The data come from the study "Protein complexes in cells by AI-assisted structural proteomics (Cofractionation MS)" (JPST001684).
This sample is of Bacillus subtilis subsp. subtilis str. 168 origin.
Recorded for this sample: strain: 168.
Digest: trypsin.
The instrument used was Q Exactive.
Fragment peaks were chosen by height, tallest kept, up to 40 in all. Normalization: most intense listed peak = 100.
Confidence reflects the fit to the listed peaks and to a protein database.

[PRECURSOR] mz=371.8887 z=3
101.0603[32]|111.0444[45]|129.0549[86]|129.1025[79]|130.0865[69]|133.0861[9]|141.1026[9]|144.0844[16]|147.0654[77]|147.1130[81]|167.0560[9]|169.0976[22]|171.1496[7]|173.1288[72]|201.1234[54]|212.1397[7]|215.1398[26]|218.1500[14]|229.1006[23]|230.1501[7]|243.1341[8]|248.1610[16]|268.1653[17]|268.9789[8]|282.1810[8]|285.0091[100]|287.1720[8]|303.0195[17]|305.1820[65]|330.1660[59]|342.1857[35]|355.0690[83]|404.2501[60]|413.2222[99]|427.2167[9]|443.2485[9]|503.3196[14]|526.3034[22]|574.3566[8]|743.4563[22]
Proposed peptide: SLEIPAVVGTK (prob. 99%)
Modified residues: none; Chemical formula: C50H88N12O16; Theoretical neutral mass: 1112.6441 Da; Mass error: +0.1 ppm; Intensity explained: 44%; Bond coverage: 9 of 10; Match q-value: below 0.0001; Organism: Bacillus subtilis
Peaks accounted for:
101.0603[32] (?)|111.0444[45] (?)|129.0549[86] (?)|129.1025[79] (y1-H2O)|130.0865[69] (y1-NH3)|133.0861[9] (?)|141.1026[9] (?)|144.0844[16] (?)|147.0654[77] (?)|147.1130[81] (y1)|167.0560[9] (?)|169.0976[22] (?)|171.1496[7] (?)|173.1288[72] (a2)|201.1234[54] (b2)|212.1397[7] (?)|215.1398[26] (?)|218.1500[14] (?)|229.1006[23] (?)|230.1501[7] (y2-H2O)|243.1341[8] (?)|248.1610[16] (y2)|268.1653[17] (internal-PAV)|268.9789[8] (?)|282.1810[8] (internal-IPA)|285.0091[100] (?)|287.1720[8] (y3-H2O)|303.0195[17] (?)|305.1820[65] (y3)|330.1660[59] (b3)|342.1857[35] (?)|355.0690[83] (?)|404.2501[60] (y4)|413.2222[99] (?)|427.2167[9] (?)|443.2485[9] (b4)|503.3196[14] (y5)|526.3034[22] (?)|574.3566[8] (y6)|743.4563[22] (?)